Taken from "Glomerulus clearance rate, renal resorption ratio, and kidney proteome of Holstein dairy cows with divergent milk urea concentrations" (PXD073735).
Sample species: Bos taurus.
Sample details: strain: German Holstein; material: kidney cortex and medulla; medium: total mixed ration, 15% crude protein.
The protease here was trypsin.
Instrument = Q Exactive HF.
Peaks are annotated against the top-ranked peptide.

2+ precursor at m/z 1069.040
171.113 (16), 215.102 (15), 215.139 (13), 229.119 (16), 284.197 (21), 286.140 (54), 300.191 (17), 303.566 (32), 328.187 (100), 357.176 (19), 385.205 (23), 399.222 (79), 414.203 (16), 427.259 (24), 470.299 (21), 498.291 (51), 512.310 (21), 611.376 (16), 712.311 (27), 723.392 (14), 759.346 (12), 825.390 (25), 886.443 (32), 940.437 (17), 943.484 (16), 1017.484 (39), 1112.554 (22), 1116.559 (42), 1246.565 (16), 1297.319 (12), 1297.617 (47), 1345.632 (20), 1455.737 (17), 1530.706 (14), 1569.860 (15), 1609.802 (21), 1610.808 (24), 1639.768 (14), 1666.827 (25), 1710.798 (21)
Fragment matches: 712.311 -> y5; 825.390 -> y6; 940.437 -> y7; 1297.617 -> y10; 1639.768 -> y13; 1710.798 -> y14; 215.102 -> b2; 328.187 -> b3; 427.259 -> b4; 498.291 -> b5; 611.376 -> b6; 300.191 -> a3; 470.299 -> a5; 284.197 -> internal-IVA; 399.222 -> internal-DIVA
Peptide call: VDIVAINDPFIDLHYMVY
P(correct): 99%
Modifications: none | Elemental formula: C101H149N21O28S | Matched intensity: 47% | Bonds covered: 9 of 17 | Cleavage: one end was not made by the enzyme | Stretches of unproven order: V1-D2, N7-D8, P9-I11, H14-Y18